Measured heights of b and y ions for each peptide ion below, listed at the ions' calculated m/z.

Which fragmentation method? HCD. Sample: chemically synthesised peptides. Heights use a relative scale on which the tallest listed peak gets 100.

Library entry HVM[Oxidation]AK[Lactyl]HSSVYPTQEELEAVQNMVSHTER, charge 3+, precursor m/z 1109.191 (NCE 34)
175.119 = 36 <y1>
237.135 = 43 <b2>
405.209 = 27 <y3>
483.727 = 19 <b8^2>
533.261 = 38 <b9^2>
542.268 = 17 <y4>
629.300 = 51 <y5>
655.323 = 28 <b5>
728.369 = 45 <y6>
792.382 = 17 <b6>
842.393 = 29 <b14^2>
859.409 = 46 <y7>
906.915 = 18 <b15^2>
973.452 = 66 <y8>
1027.978 = 17 <b17^2>
1049.497 = 17 <y18^2>
1065.515 = 38 <b9>
1101.511 = 100 <y9>
1200.579 = 72 <y10>
1228.578 = 94 <b10>
1271.616 = 88 <y11>
1400.659 = 70 <y12>
1426.678 = 14 <b12>
1513.743 = 66 <y13>
1642.785 = 20 <y14>

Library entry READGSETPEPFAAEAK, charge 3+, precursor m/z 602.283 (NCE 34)
147.113 = 21 <y1>
218.150 = 14 <y2>
265.122 = 46 <b5^2>
286.151 = 2 <b2>
347.193 = 6 <y3>
357.188 = 1 <b3>
367.198 = 23 <y7^2>
418.230 = 9 <y4>
423.683 = 7 <b8^2>
472.209 = 25 <b9^2>
472.215 = 25 <b4>
480.245 = 7 <y9^2>
489.267 = 16 <y5>
529.237 = 15 <b5>
530.769 = 2 <y10^2>
536.731 = 1 <b10^2>
585.257 = 1 <b11^2>
616.269 = 26 <b6>
636.335 = 14 <y6>
733.388 = 100 <y7>
745.311 = 84 <b7>
846.359 = 41 <b8>
862.430 = 9 <y8>
959.483 = 44 <y9>
1060.531 = 3 <y10>
1072.454 = 10 <b10>

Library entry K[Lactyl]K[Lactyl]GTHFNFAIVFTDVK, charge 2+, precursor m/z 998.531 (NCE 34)
147.113 = 82 <y1>
246.181 = 100 <y2>
361.208 = 32 <y3>
401.239 = 27 <b2>
458.261 = 18 <b3>
462.256 = 37 <y4>
552.777 = 22 <b8^2>
588.296 = 70 <b9^2>
609.324 = 57 <y5>
644.838 = 18 <b10^2>
696.367 = 18 <b5>
708.393 = 23 <y6>
843.436 = 22 <b6>
957.479 = 17 <b7>
1104.547 = 22 <b8>
1153.625 = 12 <y10>
1175.584 = 51 <b9>
1288.668 = 27 <b10>